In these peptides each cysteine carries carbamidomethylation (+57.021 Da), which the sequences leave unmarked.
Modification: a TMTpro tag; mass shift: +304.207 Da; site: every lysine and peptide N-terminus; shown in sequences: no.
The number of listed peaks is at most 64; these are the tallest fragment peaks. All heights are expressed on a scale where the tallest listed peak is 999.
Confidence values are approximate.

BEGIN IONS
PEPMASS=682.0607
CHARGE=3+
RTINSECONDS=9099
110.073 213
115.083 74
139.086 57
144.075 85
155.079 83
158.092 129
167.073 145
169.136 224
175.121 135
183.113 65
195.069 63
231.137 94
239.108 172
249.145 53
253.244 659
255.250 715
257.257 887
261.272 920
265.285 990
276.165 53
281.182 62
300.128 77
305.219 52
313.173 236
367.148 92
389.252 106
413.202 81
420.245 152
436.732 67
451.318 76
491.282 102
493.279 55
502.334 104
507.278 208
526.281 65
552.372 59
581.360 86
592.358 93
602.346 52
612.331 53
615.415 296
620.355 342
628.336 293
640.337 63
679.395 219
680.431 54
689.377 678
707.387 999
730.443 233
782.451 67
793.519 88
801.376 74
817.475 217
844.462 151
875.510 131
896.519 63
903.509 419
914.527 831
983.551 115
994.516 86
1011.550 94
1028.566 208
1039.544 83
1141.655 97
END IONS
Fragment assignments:
m/z 175.12: y1
m/z 276.17: y2
m/z 389.25: y3
m/z 502.33: y4
m/z 615.42: y5
m/z 730.44: y6
m/z 817.48: y7
m/z 914.53: y8
m/z 1028.57: y9
m/z 1141.66: y10
m/z 420.25: b1
m/z 507.28: b2
m/z 620.36: b3
m/z 707.39: b4
m/z 903.51: b6
m/z 158.09: y1-NH3
m/z 896.52: y8-H2O
m/z 1011.55: y9-NH3
m/z 602.35: b3-H2O
m/z 689.38: b4-H2O
m/z 592.36: a3
m/z 679.40: a4
m/z 875.51: a6
m/z 413.20: int(PSDL)
Top candidate: DSLSPVLNPSDLILTR
Posterior probability: 0.99
Close rivals: none
Modified residues: only the fixed ones
Calculated mass: 2043.1537 Da
Intensity explained: 44%
Backbone bonds with an ion: 14 of 15
Protein: GPN-loop GTPase (Gpn1, G3GW97)
Position in protein: 311-326
Organism: Cricetulus griseus
Measured neutral mass: 2043.160 Da
Residues the ladder does not order: P5-V6

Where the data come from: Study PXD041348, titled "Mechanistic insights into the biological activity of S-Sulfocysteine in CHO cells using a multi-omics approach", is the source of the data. The sample comes from Cricetulus griseus. Cleavage enzyme: trypsin. Source instrument: timsTOF Pro.